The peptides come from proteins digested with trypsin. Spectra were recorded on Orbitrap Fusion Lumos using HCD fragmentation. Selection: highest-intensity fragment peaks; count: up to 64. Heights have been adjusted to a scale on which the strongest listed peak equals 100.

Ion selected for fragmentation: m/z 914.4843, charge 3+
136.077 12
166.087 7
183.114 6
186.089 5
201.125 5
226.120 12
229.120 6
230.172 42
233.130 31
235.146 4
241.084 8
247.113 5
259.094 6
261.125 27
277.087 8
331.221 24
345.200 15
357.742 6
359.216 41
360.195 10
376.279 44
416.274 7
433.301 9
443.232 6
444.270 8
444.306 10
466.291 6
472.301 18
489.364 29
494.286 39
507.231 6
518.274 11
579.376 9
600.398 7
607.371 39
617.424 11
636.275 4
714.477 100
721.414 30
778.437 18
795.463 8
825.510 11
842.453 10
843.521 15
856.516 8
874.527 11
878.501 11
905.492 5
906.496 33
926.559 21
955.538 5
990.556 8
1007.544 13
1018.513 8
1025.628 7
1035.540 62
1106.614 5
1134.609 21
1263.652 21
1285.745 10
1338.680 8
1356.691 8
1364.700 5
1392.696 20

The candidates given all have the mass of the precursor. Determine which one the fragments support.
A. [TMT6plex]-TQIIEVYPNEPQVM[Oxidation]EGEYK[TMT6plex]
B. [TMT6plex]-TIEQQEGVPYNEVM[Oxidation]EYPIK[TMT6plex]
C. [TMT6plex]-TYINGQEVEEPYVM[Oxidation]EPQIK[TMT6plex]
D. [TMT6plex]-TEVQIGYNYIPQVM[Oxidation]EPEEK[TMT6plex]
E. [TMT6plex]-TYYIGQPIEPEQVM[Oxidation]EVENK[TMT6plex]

C fits best.

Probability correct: 99%
Peaks accounted for: 714.477 = y(4) | 1035.540 = b(7) | 376.279 = y(1) | 230.172 = intact tag | 494.286 = b(2) | 607.371 = b(3) | 906.496 = b(6) | 233.130 = int. PY-CO | 721.414 = b(4) | 489.364 = y(2) | 261.125 = int. PY | 331.221 = b(1) | 1263.652 = b(9) | 926.559 = y(6)-CH4SO | 1134.609 = b(8) | 1392.696 = b(10) | 778.437 = b(5) | 843.521 = y(5) | 1007.544 = a(7) | 226.120 = int. PQ | 136.077 = imm(Y) | 617.424 = y(3) | 825.510 = y(5)-H2O | 878.501 = a(6) | 360.195 = int. PYV | 1285.745 = y(9)-CH4SO | 579.376 = a(3) | 1018.513 = b(7)-NH3 | 990.556 = y(6) | 241.084 = int. EE-H2O | 277.087 = int. M[Oxidation]E | 1025.628 = y(7)-CH4SO | 600.398 = y(3)-NH3 | 357.742 = y(4)++ | 507.231 = int. PYVM[Oxidation] | 259.094 = int. EE | 466.291 = a(2) | 229.120 = int. EV | 1364.700 = a(10) | 201.125 = int. EV-CO | 247.113 = int. VM[Oxidation] | 1106.614 = a(8) | 186.089 = int. GQ | 636.275 = int. PYVM[Oxidation]E